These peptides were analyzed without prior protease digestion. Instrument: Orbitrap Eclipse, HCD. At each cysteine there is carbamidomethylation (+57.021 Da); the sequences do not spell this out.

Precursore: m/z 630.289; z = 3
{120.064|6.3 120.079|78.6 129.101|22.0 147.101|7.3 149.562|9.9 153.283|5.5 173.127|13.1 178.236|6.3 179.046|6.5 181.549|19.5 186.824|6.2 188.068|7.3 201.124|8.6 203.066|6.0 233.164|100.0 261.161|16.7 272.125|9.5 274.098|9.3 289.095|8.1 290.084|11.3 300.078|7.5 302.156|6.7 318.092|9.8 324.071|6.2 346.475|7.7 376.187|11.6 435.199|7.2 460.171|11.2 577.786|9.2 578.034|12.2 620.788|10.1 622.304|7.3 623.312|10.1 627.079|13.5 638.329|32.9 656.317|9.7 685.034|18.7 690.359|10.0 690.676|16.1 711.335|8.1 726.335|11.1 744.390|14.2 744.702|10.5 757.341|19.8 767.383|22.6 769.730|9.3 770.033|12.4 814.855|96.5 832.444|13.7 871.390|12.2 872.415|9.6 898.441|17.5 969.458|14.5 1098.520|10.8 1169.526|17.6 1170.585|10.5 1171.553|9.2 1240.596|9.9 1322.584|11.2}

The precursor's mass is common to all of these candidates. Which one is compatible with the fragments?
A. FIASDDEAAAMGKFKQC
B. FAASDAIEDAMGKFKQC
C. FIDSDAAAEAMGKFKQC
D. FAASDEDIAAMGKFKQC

Answer: C
Counting the matched b and y ions gives 10 for A, 6 for B, 15 for C and 6 for D.

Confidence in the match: 0.99
Matched peaks: imm. F 120.079 | y1 179.046 | int. DS 203.066 | a2 233.164 | b2 261.161 | int. AAE 272.125 | y2-H2O 289.095 | y2-NH3 290.084 | int. DSD 318.092 | b3 376.187 | y3 435.199 | y11++ 620.788 | y12++ 656.317 | y14++ 757.341 | y6 767.383 | y15++ 814.855 | y16++ 871.390 | y7 898.441 | y8 969.458 | y9 1098.520 | y10 1169.526 | y11 1240.596